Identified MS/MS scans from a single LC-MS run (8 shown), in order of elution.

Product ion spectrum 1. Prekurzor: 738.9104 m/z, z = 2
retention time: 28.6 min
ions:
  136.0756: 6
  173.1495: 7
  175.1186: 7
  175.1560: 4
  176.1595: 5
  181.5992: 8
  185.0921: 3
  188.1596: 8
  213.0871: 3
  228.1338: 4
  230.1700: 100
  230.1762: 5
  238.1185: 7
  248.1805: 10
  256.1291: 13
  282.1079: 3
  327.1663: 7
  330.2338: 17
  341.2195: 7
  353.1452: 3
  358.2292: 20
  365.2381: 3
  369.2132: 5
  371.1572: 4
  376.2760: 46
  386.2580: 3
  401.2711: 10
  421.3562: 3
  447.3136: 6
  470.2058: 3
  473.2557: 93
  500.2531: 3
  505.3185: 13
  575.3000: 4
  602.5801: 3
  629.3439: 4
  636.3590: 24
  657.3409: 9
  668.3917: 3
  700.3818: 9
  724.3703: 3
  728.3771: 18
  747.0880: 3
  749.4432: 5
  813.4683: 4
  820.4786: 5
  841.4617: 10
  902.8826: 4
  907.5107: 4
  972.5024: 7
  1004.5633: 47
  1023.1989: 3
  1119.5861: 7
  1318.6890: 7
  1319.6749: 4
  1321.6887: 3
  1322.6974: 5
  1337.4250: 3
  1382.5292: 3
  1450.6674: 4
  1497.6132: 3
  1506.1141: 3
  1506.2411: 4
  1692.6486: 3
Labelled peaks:
int. PS: 185.0921
int. DP: 213.0871
intact tag: 230.1700
int. PSA-H2O: 238.1185
int. PSA: 256.1291
a(1): 330.2338
b(1): 358.2292
int. PSAI: 369.2132
int. DPSA: 371.1572
y(1): 376.2760
b(2): 473.2557
int. PSAIM: 500.2531
y(2): 505.3185
a(4): 629.3439
y(3): 636.3590
b(4): 657.3409
a(5): 700.3818
b(5): 728.3771
y(4): 749.4432
a(6): 813.4683
y(5): 820.4786
b(6): 841.4617
y(6): 907.5107
b(7): 972.5024
y(7): 1004.5633
y(8): 1119.5861
Leading candidate: (tmt)-QDPSAIMEK(tmt)
Probability: 0.99
Order not fixed by the main ion series: none

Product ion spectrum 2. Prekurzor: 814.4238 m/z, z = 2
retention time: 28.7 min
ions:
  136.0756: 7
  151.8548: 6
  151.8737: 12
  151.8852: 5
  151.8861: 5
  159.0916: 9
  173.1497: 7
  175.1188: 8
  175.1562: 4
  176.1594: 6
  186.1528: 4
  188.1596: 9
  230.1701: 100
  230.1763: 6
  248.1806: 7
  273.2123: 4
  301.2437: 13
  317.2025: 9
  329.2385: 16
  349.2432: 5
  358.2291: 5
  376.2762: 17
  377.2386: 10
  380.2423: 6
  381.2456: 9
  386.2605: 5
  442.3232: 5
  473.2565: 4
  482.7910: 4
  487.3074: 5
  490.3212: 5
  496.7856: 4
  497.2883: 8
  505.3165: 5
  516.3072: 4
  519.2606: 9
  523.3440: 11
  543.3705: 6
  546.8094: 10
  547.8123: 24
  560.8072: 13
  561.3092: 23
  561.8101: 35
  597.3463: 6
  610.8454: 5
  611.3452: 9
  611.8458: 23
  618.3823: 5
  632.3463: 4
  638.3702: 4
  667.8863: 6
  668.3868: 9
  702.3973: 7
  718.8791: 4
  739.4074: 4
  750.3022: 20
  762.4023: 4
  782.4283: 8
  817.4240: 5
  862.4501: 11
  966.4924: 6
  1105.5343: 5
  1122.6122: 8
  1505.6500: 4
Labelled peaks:
intact tag: 230.1701
a(1): 349.2432
y(1): 376.2762
b(1): 377.2386
y(2)-H2O: 487.3074
b(2): 490.3212
y(2): 505.3165
b(3): 618.3823
y(4)-CH4SO: 702.3973
parent-CH4SO²⁺: 782.4283
y(5)-CH4SO: 817.4240
b(5): 862.4501
Leading candidate: (tmt)-FLQEDNM(ox)EK(tmt)
Probability: 0.90
Order not fixed by the main ion series: E4-D5, N6-M7

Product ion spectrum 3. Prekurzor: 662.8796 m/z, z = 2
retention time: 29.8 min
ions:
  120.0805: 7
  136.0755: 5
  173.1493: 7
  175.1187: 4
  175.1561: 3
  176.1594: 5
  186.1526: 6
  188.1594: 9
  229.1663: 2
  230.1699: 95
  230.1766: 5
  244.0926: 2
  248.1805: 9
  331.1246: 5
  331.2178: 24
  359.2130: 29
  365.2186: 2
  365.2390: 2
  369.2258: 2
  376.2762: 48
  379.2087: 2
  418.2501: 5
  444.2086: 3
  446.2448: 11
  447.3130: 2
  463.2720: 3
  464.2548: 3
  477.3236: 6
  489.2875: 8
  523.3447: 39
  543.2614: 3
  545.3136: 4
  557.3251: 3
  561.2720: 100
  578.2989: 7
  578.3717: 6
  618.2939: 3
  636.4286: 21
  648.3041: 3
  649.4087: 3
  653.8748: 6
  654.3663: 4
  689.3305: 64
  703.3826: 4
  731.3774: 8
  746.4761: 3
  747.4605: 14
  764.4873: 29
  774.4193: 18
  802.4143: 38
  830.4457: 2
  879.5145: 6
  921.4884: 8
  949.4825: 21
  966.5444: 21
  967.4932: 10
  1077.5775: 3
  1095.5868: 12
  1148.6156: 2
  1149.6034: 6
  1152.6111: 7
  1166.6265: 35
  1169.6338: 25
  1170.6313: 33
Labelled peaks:
F immonium: 120.0805
intact tag: 230.1699
int. DQ: 244.0926
int. SDQ: 331.1246
a(1): 331.2178
b(1): 359.2130
y(1): 376.2762
a(2): 418.2501
int. SDQL: 444.2086
b(2): 446.2448
y(2): 523.3447
b(3)-H2O: 543.2614
b(3): 561.2720
y(3): 636.4286
parent-H2O²⁺: 653.8748
parent-NH3²⁺: 654.3663
b(4): 689.3305
y(4)-H2O: 746.4761
y(4)-NH3: 747.4605
y(4): 764.4873
a(5): 774.4193
b(5): 802.4143
y(5): 879.5145
a(6): 921.4884
b(6): 949.4825
y(6): 966.5444
Leading candidate: (tmt)-ESDQLFK(tmt)
Probability: 0.99
Order not fixed by the main ion series: none

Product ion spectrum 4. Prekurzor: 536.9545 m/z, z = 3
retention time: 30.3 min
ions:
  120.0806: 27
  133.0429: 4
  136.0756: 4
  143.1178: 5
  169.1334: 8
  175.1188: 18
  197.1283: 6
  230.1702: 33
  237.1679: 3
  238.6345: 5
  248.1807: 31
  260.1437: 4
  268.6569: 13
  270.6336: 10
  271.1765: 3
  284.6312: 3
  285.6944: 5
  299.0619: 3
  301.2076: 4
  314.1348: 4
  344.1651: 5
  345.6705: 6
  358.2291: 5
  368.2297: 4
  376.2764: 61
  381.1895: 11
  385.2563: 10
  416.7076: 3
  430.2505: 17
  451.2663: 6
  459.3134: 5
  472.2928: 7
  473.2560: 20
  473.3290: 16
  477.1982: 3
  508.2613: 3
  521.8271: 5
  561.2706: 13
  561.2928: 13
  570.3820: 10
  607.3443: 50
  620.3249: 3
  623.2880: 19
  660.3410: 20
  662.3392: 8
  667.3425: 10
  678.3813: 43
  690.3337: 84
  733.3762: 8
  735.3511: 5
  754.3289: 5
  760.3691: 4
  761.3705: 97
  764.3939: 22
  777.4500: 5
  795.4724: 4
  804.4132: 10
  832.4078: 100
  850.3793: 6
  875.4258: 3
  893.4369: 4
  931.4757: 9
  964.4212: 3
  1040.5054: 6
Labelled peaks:
C(cam) immonium: 133.0429
intact tag: 230.1702
y(2)-NH3²⁺: 260.1437
y(2)²⁺: 268.6569
b(1): 301.2076
y(1): 376.2764
b(2): 430.2505
b(3): 561.2928
y(3): 607.3443
a(4): 662.3392
y(4): 678.3813
b(4): 690.3337
a(5): 733.3762
b(5): 761.3705
y(5): 777.4500
a(6): 804.4132
b(6): 832.4078
b(7): 931.4757
Leading candidate: (tmt)-AEMEAAVAAC(cam)K(tmt)
Probability: 0.99
Order not fixed by the main ion series: none

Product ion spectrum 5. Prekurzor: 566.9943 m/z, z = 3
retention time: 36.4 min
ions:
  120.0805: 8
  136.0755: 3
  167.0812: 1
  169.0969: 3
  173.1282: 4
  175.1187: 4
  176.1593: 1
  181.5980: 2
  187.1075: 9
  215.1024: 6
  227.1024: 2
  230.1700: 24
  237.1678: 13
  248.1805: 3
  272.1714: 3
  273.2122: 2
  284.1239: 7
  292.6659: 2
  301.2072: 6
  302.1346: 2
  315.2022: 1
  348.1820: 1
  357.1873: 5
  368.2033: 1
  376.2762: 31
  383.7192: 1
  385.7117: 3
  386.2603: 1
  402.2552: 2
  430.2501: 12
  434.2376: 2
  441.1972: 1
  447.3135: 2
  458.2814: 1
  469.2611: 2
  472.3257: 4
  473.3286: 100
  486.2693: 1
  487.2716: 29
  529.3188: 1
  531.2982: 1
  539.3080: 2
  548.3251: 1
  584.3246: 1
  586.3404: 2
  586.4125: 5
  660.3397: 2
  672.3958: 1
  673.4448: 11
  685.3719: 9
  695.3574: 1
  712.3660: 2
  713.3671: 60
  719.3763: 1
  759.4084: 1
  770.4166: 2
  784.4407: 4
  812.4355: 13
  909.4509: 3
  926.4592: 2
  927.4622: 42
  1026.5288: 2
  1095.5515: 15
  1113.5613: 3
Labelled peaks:
int. VS-H2O: 169.0969
int. VS: 187.1075
int. VD: 215.1024
int. PE: 227.1024
intact tag: 230.1700
y(2)²⁺: 237.1678
a(1): 273.2122
int. EGP: 284.1239
b(1): 301.2072
int. DVS: 302.1346
y(1): 376.2762
a(2): 402.2552
b(2): 430.2501
int. PEVD: 441.1972
b(3)-H2O: 469.2611
y(2): 473.3286
b(3): 487.2716
b(4): 584.3246
y(3): 586.4125
y(4): 673.4448
a(5): 685.3719
b(5)-H2O: 695.3574
b(5): 713.3671
a(6): 784.4407
b(6): 812.4355
b(7)-H2O: 909.4509
b(7): 927.4622
b(8): 1026.5288
b(9)-H2O: 1095.5515
b(9): 1113.5613
Leading candidate: (tmt)-AEGPEVDVSLPK(tmt)
Probability: 0.99
Order not fixed by the main ion series: none

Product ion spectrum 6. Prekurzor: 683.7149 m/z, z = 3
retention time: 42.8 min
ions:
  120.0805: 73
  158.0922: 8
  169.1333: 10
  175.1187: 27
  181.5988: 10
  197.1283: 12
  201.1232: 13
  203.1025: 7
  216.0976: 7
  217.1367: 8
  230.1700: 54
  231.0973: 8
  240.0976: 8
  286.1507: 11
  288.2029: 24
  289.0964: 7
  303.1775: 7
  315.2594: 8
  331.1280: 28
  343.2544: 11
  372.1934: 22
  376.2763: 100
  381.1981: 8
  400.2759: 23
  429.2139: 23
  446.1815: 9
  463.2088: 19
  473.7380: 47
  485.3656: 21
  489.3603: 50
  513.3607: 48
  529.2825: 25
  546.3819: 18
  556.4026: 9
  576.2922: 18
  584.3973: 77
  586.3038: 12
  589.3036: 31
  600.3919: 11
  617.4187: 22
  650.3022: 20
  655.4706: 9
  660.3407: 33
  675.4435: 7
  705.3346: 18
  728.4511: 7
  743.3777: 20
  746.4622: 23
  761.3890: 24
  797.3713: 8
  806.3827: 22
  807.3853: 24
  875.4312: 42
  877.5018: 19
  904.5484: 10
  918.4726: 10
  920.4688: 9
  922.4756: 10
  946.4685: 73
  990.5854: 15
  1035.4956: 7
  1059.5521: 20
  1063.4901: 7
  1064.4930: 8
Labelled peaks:
intact tag: 230.1700
y(1): 376.2763
y(2): 489.3603
b(3): 589.3036
y(3)-NH3: 600.3919
y(3): 617.4187
b(4): 660.3407
y(4)-H2O: 728.4511
b(5)-H2O: 743.3777
y(4): 746.4622
b(5): 761.3890
b(6): 875.4312
y(5): 877.5018
a(7): 918.4726
b(7): 946.4685
y(6): 990.5854
b(8): 1059.5521
Leading candidate: (tmt)-ETEATNAILMEQIK(tmt)
Probability: 0.99
Order not fixed by the main ion series: E1-E3

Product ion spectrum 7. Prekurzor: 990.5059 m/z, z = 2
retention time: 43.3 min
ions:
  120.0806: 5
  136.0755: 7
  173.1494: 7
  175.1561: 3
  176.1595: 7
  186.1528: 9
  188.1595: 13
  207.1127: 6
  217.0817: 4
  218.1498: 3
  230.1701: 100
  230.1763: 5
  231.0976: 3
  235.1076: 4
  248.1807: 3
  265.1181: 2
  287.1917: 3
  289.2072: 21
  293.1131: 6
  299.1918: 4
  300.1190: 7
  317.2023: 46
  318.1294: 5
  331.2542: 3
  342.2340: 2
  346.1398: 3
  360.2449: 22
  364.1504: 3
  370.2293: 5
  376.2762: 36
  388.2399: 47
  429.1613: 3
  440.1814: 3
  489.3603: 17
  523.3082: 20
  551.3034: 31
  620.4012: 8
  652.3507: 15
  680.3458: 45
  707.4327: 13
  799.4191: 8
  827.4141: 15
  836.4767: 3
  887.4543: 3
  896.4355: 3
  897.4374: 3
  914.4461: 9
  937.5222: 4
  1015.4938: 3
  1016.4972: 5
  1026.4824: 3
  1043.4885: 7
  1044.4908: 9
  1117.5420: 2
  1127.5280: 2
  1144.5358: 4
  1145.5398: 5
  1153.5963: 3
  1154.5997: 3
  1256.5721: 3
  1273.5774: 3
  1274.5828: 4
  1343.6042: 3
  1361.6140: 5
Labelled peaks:
F immonium: 120.0806
Y immonium: 136.0755
int. AY-CO: 207.1127
int. SE: 217.0817
intact tag: 230.1701
int. ET: 231.0976
int. AY: 235.1076
int. YE-CO: 265.1181
a(1): 289.2072
int. YE: 293.1131
int. SET-H2O: 300.1190
b(1): 317.2023
int. SET: 318.1294
int. AYE-H2O: 346.1398
a(2): 360.2449
int. AYE: 364.1504
b(2)-H2O: 370.2293
y(1): 376.2762
b(2): 388.2399
int. YEF: 440.1814
y(2): 489.3603
a(3): 523.3082
b(3): 551.3034
y(3): 620.4012
a(4): 652.3507
b(4): 680.3458
y(4): 707.4327
a(5): 799.4191
b(5): 827.4141
y(5): 836.4767
b(6)-H2O: 896.4355
b(6)-H2O iso1: 897.4374
b(6): 914.4461
y(6): 937.5222
a(7): 1015.4938
b(7): 1043.4885
b(7) iso1: 1044.4908
b(8): 1144.5358
b(8) iso1: 1145.5398
y(8): 1153.5963
y(8) iso1: 1154.5997
b(9): 1273.5774
b(9) iso1: 1274.5828
Leading candidate: (tmt)-SAYEFSETESMLK(tmt)
Probability: 0.99
Order not fixed by the main ion series: none

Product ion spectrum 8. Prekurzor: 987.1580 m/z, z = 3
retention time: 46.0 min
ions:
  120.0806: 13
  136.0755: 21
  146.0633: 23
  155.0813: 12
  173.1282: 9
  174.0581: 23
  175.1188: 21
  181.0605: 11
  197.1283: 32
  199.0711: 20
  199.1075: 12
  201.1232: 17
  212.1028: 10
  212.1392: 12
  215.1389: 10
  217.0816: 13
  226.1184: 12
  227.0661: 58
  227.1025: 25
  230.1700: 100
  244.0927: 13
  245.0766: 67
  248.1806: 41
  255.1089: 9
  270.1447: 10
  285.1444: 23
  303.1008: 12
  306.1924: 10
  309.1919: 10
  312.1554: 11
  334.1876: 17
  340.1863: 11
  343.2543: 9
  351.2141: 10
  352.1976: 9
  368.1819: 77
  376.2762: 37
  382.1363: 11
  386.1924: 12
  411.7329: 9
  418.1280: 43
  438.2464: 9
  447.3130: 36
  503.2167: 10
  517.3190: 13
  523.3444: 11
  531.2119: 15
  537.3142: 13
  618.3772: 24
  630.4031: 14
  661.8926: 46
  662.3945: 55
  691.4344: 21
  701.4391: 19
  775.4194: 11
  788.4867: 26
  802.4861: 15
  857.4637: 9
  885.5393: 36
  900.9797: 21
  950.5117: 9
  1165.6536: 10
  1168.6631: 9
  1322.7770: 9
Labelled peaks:
F immonium: 120.0806
a(1): 146.0633
b(1): 174.0581
intact tag: 230.1700
b(2): 303.1008
int. PPR: 351.2141
y(1): 376.2762
b(3): 418.1280
int. SPPR: 438.2464
a(4): 503.2167
y(2): 523.3444
b(4): 531.2119
y(9)²⁺: 618.3772
y(10)²⁺: 661.8926
y(10)²⁺ iso1: 662.3945
y(4): 691.4344
y(5): 788.4867
y(6): 885.5393
y(10): 1322.7770
Leading candidate: (ac)-MEDIDQSSLVSSSTDSPPRPPPAFK(tmt)
Probability: 0.90
Order not fixed by the main ion series: D5-D15, P17-R19, P22-A23

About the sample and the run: Sample organism: Rattus norvegicus. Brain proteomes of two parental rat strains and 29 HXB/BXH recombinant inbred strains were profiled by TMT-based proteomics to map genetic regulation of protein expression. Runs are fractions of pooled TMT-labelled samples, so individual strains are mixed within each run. The sample: material: whole brain. The protease here was trypsin. Measured on Orbitrap Fusion (HCD).